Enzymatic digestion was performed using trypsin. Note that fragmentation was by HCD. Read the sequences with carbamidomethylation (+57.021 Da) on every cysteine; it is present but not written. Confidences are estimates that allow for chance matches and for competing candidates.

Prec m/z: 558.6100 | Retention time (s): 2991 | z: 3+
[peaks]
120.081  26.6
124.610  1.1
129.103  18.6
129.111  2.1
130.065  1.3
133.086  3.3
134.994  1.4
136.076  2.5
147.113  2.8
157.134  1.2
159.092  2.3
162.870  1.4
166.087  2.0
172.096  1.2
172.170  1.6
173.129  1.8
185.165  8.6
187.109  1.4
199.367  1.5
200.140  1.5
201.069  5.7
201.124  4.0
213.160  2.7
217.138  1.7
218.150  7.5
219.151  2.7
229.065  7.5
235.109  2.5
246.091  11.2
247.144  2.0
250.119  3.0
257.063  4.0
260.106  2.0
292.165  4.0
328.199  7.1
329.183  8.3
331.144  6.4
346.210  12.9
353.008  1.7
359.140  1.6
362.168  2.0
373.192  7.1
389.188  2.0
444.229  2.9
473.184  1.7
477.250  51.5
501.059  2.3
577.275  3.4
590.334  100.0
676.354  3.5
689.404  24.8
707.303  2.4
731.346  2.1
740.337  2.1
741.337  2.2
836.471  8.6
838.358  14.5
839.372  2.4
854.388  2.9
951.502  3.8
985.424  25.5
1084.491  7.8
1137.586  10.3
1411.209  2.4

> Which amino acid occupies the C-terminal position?
The residue is lysine (K).

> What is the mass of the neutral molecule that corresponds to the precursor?
Mass (neutral) 1672.808 Da, computed as (m/z − 1.00728) × 3.

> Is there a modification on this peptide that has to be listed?
No, none.

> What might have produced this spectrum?
MNYKWDFVIMQAK (confidence 99%)

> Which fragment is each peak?
120.081	F immonium
129.103	y_1-H2O
136.076	Y immonium
147.113	y_1
159.092	W immonium
185.165	internal VI-CO
200.140	y_2-H2O
201.124	y_2-NH3
213.160	internal VI
218.150	y_2
219.151	internal FV-CO
229.065	b_2-NH3
246.091	b_2
247.144	internal FV
260.106	internal MQ
292.165	internal YK
328.199	y_3-H2O
329.183	y_3-NH3
331.144	internal MQA
346.210	y_3
362.168	b_5 2+
373.192	internal IMQ
444.229	internal IMQA
477.250	y_4
577.275	internal KWDF
590.334	y_5
689.404	y_6
836.471	y_7
838.358	b_6
951.502	y_8
985.424	b_7
1084.491	b_8
1137.586	y_9

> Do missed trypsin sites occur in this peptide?
The count is 1, after K4.